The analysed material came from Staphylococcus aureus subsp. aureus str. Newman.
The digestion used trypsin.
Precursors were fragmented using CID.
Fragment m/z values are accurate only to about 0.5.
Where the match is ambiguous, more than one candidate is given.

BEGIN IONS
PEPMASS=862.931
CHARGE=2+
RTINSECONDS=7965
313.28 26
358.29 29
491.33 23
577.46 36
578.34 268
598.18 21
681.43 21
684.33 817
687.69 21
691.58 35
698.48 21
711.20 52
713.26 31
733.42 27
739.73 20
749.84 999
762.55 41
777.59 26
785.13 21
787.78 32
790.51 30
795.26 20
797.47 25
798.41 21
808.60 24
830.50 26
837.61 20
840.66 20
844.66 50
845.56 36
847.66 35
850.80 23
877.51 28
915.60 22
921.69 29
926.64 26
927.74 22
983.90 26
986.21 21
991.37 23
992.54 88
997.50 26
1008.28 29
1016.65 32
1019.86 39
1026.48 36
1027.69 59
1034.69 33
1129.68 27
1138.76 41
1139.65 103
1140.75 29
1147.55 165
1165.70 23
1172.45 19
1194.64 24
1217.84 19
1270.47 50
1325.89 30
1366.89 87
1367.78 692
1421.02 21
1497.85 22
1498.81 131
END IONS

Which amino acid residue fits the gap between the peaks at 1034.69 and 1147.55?
Peak-to-peak difference 112.86; matches leucine or isoleucine (L/I), residue mass 113.08.

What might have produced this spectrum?
IIMPMFDDALPYYK(+8.01)
Certainty: near certain

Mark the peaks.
{"749.84": "y12++", "684.33": "y11++", "1367.78": "y11", "578.34": "y4", "1147.55": "b10", "1498.81": "y12", "1139.65": "y9", "992.54": "y8", "762.55": "y6", "691.58": "y5", "1034.69": "b9", "1016.65": "b9-H2O", "1140.75": "y9 M+1", "358.29": "b3", "877.51": "y7", "1129.68": "b10-H2O", "733.42": "b6", "830.50": "b7-H2O"}

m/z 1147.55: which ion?
The annotation at m/z 1147.55 is b10, which stands for the first 10 residues (IIMPMFDDAL), charge 1+.

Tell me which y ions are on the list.
y4, y5, y6, y7, y8, y9, y11 and y12.